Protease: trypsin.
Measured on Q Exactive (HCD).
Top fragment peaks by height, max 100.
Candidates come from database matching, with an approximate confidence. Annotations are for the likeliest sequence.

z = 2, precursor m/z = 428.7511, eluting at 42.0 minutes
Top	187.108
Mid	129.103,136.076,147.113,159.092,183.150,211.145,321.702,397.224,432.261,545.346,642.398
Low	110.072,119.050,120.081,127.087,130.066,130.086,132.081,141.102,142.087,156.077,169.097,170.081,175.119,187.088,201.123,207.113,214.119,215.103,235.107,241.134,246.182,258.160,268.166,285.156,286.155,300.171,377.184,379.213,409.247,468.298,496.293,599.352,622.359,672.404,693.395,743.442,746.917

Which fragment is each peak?
147.113	y(1) +K
246.182	y(2) +V
432.261	y(3) +W
545.346	y(4) +I
642.398	y(5) +P
321.702	y(5) 2+
215.103	b(2) +DV
129.103	y(1)-H2O
130.086	y(1)-NH3
187.108	a(2)
183.150	internal PI-CO
211.145	internal PI
258.160	internal WV-CO
286.155	internal WV
300.171	internal IW
397.224	internal PIW
496.293	internal VPIW
159.092	immonium W

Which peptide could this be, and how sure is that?
DVPIWVK (0.98)